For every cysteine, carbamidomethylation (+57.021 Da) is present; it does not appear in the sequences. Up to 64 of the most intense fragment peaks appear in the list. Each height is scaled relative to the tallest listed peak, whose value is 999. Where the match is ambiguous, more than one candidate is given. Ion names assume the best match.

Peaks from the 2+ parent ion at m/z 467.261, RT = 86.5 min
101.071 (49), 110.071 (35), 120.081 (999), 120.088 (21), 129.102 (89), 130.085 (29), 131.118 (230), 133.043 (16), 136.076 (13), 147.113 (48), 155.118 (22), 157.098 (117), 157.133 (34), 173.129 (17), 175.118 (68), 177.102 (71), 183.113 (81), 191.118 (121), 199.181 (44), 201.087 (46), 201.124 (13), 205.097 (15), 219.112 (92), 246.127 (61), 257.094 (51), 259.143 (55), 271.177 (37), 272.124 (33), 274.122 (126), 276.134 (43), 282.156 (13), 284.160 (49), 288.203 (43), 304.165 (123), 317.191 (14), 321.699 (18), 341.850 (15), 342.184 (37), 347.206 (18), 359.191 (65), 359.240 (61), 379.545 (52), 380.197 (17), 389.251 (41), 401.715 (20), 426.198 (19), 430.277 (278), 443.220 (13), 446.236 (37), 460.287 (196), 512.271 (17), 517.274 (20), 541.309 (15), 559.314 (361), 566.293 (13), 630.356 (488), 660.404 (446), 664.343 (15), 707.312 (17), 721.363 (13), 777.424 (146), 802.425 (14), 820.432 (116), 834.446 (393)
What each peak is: 288.20 is y_2; 359.24 is y_3; 430.28 is y_4; 559.31 is y_5; 630.36 is y_6; 777.42 is y_7; 834.45 is y_8; 157.10 is b_2; 304.17 is b_3; 802.43 is b_8; 401.72 is b_8++; 271.18 is y_2-NH3; 541.31 is y_5-H2O; 129.10 is a_2; 177.10 is GF-CO internal; 191.12 is FA-CO internal; 201.09 is AE internal; 205.10 is GF internal; 219.11 is FA internal; 272.12 is AEA internal; 276.13 is GFA internal; 120.08 is imm. F
Putative IDs:
* VGFAEAARL, confident
Chemical formula: C42H68N12O12
Theoretical neutral mass: 932.5080 Da
Matched intensity: 61%
Bonds covered: 8 of 8
Neutral mass: 932.507 Da
Order not shown by the fragments: none

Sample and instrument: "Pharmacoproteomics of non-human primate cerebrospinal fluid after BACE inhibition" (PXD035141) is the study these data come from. Species of origin: Macaca mulatta. Recorded for this sample: material: cerebrospinal fluid. Digestion of the proteins employed trypsin. Measured on Q Exactive (HCD).